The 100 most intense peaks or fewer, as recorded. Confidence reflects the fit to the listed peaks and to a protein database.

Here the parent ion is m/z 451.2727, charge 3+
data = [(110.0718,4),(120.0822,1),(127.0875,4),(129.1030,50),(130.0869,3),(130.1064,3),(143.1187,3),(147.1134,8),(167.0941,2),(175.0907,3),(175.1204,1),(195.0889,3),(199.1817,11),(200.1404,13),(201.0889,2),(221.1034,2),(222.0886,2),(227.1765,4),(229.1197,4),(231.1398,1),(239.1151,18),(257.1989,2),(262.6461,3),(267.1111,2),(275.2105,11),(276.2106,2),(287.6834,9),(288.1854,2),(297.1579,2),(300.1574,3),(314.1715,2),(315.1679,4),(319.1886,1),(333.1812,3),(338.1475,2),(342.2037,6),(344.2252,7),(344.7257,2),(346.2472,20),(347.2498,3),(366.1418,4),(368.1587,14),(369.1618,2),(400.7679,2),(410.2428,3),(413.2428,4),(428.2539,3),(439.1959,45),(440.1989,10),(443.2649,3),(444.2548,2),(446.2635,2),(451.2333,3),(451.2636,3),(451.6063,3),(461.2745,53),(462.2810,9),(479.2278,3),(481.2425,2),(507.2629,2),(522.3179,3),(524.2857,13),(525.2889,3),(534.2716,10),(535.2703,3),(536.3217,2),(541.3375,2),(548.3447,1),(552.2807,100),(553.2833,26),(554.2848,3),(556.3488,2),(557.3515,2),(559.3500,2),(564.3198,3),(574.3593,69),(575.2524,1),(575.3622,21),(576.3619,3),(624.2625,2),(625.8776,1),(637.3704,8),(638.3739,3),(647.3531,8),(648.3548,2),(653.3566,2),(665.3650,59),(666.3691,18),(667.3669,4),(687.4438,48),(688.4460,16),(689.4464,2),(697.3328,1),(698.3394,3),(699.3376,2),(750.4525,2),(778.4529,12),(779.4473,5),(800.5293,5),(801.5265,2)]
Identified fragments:
ion	m/z
imm. H	110.0718
y1-H2O	129.1030
y1-NH3	130.0869
y1-H2O isotope	130.1064
y1	147.1134
int. LI-CO	199.1817
int. AK	200.1404
int. EA	201.0889
b2-H2O	221.1034
int. LI	227.1765
int. LD	229.1197
y4++	231.1398
b2	239.1151
y2-H2O	257.1989
int. HE	267.1111
y2	275.2105
y5++	287.6834
y5++ isotope	288.1854
int. LDA	300.1574
int. EAL	314.1715
int. DAK	315.1679
int. HEA	338.1475
int. LLD	342.2037
y6++	344.2252
y6++ isotope	344.7257
y3	346.2472
y3 isotope	347.2498
b3	368.1587
b3 isotope	369.1618
y7++	400.7679
int. LLDA	413.2428
int. LDAK	428.2539
b4	439.1959
b4 isotope	440.1989
y4-H2O	443.2649
int. HEAL	451.2333
y4	461.2745
y4 isotope	462.2810
a5	524.2857
a5 isotope	525.2889
b5-H2O	534.2716
b5-H2O isotope	535.2703
y10-H2O++	548.3447
b5	552.2807
b5 isotope	553.2833
b5 2nd isotope	554.2848
y5-H2O	556.3488
y5-H2O isotope	557.3515
y5	574.3593
y5 isotope	575.3622
y5 2nd isotope	576.3619
y11++	625.8776
a6	637.3704
a6 isotope	638.3739
b6-H2O	647.3531
b6-H2O isotope	648.3548
b6	665.3650
b6 isotope	666.3691
b6 2nd isotope	667.3669
y6	687.4438
y6 isotope	688.4460
y6 2nd isotope	689.4464
a7	750.4525
b7	778.4529
y7	800.5293
y7 isotope	801.5265
Ranking:
  THEALILLDAKK | confident, 99%
Modifications: none; Theoretical neutral mass: 1350.7871 Da; Mass error: +6.8 ppm; Matched intensity: 91%; From protein: Heat resistance protein YfdX1 (C3Y92_06055, A0A4P6HIE6); Residues: 77-88; Neutral mass: 1350.796 Da

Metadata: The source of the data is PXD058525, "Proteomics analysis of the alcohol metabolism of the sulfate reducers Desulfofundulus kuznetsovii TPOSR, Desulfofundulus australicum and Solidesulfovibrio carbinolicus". Sample details: material: cells; genotype: wild type; treatment: electron donor: ethanol; dose: 20 mM; medium: sulfate basal medium with cobalt and vitamin B12; time: mid-exponential phase. Peptides were produced with trypsin as the protease. Run on Orbitrap Exploris 480, fragmented with HCD.